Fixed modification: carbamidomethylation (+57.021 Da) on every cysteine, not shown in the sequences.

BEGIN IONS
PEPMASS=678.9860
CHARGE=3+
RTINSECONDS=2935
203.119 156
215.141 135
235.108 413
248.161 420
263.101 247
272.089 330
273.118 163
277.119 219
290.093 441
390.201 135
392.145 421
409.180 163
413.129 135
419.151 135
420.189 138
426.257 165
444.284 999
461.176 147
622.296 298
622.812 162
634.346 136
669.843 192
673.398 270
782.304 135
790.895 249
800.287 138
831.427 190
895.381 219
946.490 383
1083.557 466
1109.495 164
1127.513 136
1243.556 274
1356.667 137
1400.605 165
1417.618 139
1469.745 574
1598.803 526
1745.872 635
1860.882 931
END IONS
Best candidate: SSDFELLCHDGTTQPVTK, probability 99%
Intensity explained: 70% | Backbone bonds with an ion: 11 of 17 | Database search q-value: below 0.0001 | Precursor neutral mass: 2033.936 Da
Peak annotations:
- 248.161: y2
- 272.089: b3-H2O
- 277.119: int FE
- 290.093: b3
- 392.145: int DFE
- 413.129: int CHD
- 419.151: b4-H2O
- 444.284: y4
- 622.296: y11²⁺
- 669.843: y12-H2O²⁺
- 673.398: y6
- 790.895: y14-H2O²⁺
- 946.490: y9
- 1083.557: y10
- 1243.556: y11
- 1356.667: y12
- 1469.745: y13
- 1598.803: y14
- 1745.872: y15
- 1860.882: y16

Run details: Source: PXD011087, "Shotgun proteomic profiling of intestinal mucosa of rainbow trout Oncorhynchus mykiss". Sample source (organism): Oncorhynchus mykiss. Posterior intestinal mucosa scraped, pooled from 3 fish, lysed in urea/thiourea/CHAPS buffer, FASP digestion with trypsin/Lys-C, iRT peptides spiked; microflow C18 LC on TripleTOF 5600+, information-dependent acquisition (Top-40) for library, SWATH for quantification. Sample conditions: material: posterior intestinal mucosa; treatment: mock exposure (sterile tryptic soya broth); time: 3 days post exposure; extract: FASP tryptic digest. The proteins were cleaved with trypsin. Note that the instrument was TripleTOF 5600.